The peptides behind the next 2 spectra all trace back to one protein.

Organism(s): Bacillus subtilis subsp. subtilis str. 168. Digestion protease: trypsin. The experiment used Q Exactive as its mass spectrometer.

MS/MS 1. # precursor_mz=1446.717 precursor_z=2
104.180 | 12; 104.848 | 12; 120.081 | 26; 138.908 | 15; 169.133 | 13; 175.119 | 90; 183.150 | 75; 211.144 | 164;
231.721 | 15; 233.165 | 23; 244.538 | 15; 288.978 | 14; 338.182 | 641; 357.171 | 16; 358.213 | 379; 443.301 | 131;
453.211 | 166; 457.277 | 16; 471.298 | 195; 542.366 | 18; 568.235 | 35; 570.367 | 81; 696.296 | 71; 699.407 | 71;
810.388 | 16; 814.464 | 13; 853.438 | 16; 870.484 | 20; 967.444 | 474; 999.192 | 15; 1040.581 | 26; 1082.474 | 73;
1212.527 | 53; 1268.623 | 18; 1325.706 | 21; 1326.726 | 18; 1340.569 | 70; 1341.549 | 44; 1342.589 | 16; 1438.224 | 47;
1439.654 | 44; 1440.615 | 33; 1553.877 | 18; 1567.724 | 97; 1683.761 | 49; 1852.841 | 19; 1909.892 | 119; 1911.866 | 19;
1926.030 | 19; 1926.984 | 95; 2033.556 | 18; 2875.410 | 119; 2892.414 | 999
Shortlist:
1. PLFIVENGLGAVDKVEEDGTIQDDYR: very high, 99%
Assignments: 175.12 (y1), 338.18 (y2), 453.21 (y3), 568.24 (y4), 696.30 (y5), 967.44 (y8), 1082.47 (y9), 1340.57 (y11), 1567.72 (y13), 1852.84 (y16), 1909.89 (y17), 211.14 (b2), 358.21 (b3), 471.30 (b4), 570.37 (b5), 699.41 (b6), 870.48 (b8), 1040.58 (b10), 1325.71 (b13), 853.44 (b8-NH3), 183.15 (a2), 443.30 (a4), 1438.22 (p-NH3++), 2892.41 (p), 120.08 (immonium F)

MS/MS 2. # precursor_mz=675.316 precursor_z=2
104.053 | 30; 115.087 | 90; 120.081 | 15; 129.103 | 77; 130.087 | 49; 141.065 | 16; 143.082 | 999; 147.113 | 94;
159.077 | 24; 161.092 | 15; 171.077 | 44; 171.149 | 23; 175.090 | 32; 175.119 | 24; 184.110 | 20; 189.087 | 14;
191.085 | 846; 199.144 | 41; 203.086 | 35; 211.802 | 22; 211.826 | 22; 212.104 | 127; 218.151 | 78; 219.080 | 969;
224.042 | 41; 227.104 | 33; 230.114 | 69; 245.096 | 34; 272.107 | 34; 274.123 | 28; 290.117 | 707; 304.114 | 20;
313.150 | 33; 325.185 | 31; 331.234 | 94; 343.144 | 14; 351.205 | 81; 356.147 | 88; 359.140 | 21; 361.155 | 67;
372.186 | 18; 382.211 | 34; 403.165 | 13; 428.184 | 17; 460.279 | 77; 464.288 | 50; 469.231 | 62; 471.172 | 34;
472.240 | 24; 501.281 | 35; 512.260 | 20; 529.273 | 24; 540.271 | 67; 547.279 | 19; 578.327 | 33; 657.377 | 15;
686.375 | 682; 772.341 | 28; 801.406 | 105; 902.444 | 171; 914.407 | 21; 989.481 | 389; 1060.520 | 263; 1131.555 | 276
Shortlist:
1. SMAASTDPEELAK: very high, 99%
Assignments: 147.11 (y1), 218.15 (y2), 331.23 (y3), 460.28 (y4), 686.38 (y6), 801.41 (y7), 902.44 (y8), 989.48 (y9), 1060.52 (y10), 1131.56 (y11), 219.08 (b2), 290.12 (b3), 361.16 (b4), 129.10 (y1-H2O), 130.09 (y1-NH3), 272.11 (b3-H2O), 343.14 (b4-H2O), 191.09 (a2), 115.09 (internal-AA-CO), 141.07 (internal-AS-H2O), 143.08 (internal-AA), 159.08 (internal-AS), 161.09 (internal-ST-CO), 171.08 (internal-ST-H2O), 175.09 (internal-MA-CO), 189.09 (internal-ST), 203.09 (internal-MA), 212.10 (internal-AAS-H2O), 227.10 (internal-PE), 230.11 (internal-AAS), 274.12 (internal-MAA), 304.11 (internal-STD), 356.15 (internal-PEE), 469.23 (internal-PEEL), 471.17 (internal-DPEE), 540.27 (internal-PEELA), 104.05 (immonium M)

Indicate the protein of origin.
Aryl-phospho-beta-D-glucosidase BglH (bglH, P40740).

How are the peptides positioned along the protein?
SMAASTDPEELAK (309-321), PLFIVENGLGAVDKVEEDGTIQDDYR (363-388).

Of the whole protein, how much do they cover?
The sequence coverage is 39 of 469 residues, equal to 8%.